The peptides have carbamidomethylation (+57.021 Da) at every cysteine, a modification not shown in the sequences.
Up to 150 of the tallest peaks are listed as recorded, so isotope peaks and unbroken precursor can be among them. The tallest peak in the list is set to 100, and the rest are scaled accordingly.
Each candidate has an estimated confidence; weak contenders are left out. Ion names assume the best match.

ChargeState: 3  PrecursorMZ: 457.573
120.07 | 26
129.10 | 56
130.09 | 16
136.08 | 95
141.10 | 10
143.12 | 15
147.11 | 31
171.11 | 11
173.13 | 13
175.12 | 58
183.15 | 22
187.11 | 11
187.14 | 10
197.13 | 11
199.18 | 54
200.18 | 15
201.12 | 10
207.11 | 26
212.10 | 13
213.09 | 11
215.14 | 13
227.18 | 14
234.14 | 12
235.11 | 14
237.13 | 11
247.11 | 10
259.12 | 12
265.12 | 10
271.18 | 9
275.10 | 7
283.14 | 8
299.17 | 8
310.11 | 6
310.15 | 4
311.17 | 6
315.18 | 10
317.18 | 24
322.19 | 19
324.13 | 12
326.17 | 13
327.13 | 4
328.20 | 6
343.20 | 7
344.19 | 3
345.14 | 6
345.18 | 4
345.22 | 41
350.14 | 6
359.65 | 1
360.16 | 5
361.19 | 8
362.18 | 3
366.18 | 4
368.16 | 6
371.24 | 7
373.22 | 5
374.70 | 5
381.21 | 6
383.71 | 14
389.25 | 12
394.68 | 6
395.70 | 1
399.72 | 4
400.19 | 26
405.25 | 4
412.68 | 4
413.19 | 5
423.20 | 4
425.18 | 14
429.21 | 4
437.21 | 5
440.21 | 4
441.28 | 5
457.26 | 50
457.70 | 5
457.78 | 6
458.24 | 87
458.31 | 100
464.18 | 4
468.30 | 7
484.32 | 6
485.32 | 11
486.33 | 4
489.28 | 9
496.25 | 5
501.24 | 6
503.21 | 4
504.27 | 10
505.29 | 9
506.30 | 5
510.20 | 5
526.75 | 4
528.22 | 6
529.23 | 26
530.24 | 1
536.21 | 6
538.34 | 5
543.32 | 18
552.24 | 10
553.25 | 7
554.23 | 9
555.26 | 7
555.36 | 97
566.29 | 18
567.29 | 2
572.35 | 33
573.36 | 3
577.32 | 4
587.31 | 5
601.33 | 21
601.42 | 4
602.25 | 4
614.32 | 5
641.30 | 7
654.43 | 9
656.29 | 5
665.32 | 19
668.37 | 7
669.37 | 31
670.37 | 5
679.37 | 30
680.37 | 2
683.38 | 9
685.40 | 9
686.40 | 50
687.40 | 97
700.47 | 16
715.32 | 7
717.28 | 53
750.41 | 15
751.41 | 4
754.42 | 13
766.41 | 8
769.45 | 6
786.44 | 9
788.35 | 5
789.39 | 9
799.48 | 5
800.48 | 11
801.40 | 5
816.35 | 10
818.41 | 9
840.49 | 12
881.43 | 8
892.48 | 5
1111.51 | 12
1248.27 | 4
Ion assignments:
mz,ion
175.12,y1 +R
345.22,y3 +GI
555.36,y5 +PL
654.43,y6 +V
769.45,y7 +D
840.49,y8 +A
489.28,y9++ +H
602.25,b5
717.28,b6 +D
816.35,b7 +V
271.18,y2-NH3
441.28,y4-NH3
538.34,y5-NH3
275.10,b2-H2O
350.14,b6-H2O++
265.12,a2
310.15,internal-THA
324.13,internal-HAD
423.20,internal-HADV
425.18,internal-THAD
136.08,Imm-Y
Shortlist:
#1 YETHADVPLGIR [0.99]
Theoretical neutral mass: 1369.6990 Da; Intensity explained: 22%; Backbone bonds with an ion: 7 of 11; Protein: Nuclear protein localization protein 4 homolog (g.27345, A0A1B6FBW7); Location: 209-220; Order not fixed by the main ion series: Y1-T3, P8-L9, G10-I11

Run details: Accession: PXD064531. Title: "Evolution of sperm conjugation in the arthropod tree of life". Recorded for this sample: organism: Cuerna striata; material: spermatostyles (pooled from several males); extract: SDS-PAGE gel slice, in-gel tryptic digest; fraction: gel slice 3. Peptides were generated by digestion with trypsin. The mass spectrometer was Orbitrap Fusion Lumos.